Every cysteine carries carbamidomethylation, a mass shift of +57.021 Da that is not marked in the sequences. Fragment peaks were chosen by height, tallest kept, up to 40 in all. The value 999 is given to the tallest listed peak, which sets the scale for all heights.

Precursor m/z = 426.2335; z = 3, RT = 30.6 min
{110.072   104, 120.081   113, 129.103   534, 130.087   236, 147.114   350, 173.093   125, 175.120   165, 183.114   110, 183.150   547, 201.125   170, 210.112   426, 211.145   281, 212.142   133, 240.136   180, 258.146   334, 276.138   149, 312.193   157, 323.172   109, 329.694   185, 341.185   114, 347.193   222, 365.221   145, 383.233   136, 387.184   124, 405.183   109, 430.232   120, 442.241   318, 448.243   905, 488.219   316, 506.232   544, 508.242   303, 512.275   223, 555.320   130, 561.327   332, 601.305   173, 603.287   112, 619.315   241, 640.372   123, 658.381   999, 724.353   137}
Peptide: M[Oxidation]KETIPLTAEK - 0.99
Modified residues: oxidation on M1
Calculated mass: 1275.6744 Da
Precursor mass error: +3.3 ppm
Explained intensity: 75%
Precursor neutral mass: 1275.679 Da
Fragment annotation: 129.103 -> y1-H2O | 130.087 -> y1-NH3 | 147.114 -> y1 | 173.093 -> internal-TA | 183.150 -> internal-IP-CO | 211.145 -> internal-IP | 212.142 -> b2-CH4SO | 258.146 -> y2-H2O | 276.138 -> b2 | 312.193 -> internal-TIP | 329.694 -> y6++ | 341.185 -> b3-CH4SO | 347.193 -> y3 | 383.233 -> internal-PLTA | 405.183 -> b3 | 430.232 -> y4-H2O | 448.243 -> y4 | 488.219 -> b4-H2O | 506.232 -> b4 | 512.275 -> internal-PLTAE | 555.320 -> b5-CH4SO | 561.327 -> y5 | 601.305 -> b5-H2O | 619.315 -> b5 | 640.372 -> y6-H2O | 658.381 -> y6

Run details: The sample analysed here came from Homo sapiens. Digestion protease: trypsin. These are HCD spectra.